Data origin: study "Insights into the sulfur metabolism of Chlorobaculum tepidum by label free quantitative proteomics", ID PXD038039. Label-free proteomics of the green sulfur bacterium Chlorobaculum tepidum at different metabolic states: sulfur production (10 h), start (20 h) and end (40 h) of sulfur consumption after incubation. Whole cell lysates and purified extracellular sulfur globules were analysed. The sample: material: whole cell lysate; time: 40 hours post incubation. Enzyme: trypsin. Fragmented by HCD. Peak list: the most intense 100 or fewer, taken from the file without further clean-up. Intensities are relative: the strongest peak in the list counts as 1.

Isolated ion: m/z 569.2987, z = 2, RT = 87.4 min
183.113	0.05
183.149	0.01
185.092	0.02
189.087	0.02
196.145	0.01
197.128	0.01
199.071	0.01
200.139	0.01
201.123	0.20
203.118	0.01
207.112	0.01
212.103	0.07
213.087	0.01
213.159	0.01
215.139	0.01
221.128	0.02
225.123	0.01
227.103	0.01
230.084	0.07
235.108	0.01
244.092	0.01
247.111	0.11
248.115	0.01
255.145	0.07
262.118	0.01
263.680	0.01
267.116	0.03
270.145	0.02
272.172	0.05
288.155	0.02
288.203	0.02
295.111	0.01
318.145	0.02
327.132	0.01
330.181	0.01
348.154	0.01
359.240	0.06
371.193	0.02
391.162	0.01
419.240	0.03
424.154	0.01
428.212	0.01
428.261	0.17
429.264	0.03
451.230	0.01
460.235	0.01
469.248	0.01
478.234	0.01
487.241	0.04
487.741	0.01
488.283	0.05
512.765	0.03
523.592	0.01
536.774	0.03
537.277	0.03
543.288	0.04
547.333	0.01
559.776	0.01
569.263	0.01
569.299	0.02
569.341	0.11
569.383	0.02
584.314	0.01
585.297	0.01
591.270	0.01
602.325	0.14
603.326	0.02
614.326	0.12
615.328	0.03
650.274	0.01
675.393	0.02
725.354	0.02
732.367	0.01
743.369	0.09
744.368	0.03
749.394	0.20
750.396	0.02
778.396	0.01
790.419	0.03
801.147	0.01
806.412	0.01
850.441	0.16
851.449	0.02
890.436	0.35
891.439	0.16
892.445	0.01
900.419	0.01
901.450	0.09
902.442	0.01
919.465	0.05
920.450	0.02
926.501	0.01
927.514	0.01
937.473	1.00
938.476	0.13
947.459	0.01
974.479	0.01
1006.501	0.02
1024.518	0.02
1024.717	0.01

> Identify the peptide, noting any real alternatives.
SISTFNEAIR, probability 99%

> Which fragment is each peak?
ion	m/z
y8	937.47
y6	749.39
b2	201.12
y7	850.44
y5	602.33
y8 M+1	938.48
y3	359.24
y4	488.28
y8-H2O	919.47
b2-H2O	183.11
b3	288.16
y2	288.20
y6 M+1	750.40
b3-H2O	270.15
internal ST	189.09
y7 M+1	851.45
y5 M+1	603.33
b4-H2O	371.19
y8-NH3	920.45
precursor(2+)	569.30
y6-NH3	732.37
internal FN	262.12
y8-H2O(2+)	460.24
y5-NH3	585.30
y5-H2O	584.31
internal NEAI	428.21
internal FNE	391.16
internal NE	244.09
Likely also present: VM(ox)FEADGVPR [z=2] - b2 247.11, y2 272.17, y4 428.26, y5 543.29, y6 614.33, y7 743.37, y8 890.44